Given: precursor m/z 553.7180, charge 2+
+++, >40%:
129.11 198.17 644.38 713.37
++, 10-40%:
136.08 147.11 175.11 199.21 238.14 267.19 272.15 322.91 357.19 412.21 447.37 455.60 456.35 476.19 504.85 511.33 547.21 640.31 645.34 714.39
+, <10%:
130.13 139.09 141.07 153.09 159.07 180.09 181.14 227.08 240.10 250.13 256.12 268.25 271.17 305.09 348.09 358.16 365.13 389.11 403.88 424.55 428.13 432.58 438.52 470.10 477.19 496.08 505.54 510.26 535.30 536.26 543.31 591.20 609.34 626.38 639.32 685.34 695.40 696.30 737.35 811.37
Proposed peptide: S[Phospho]KS[Phospho]PASVDR - near certain
Precursor error: +0.7 ppm; Explained intensity: 50%; Bond coverage: 6 of 8; Protein's organism: Mus musculus; Order not shown by the fragments: S1-K2, V7-D8
What each peak is: {"y1": 175.11, "b2-H3PO4": 198.17, "b5-H3PO4^2": 267.19, "y2-H2O": 272.15, "y6^2": 322.91, "y7-H3PO4^2": 357.19, "b3-H3PO4": 365.13, "y3": 389.11, "y4": 476.19, "parent-H3PO4^2": 504.85, "y5": 547.21, "y6-H2O": 626.38, "y6": 644.38, "y6+i": 645.34, "y7-H3PO4": 713.37, "y7-H3PO4+i": 714.39, "y7": 811.37}

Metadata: Organism: Mus musculus. Recorded on Orbitrap Fusion Lumos. Fragment masses are of low resolution, good to about 0.5 m/z.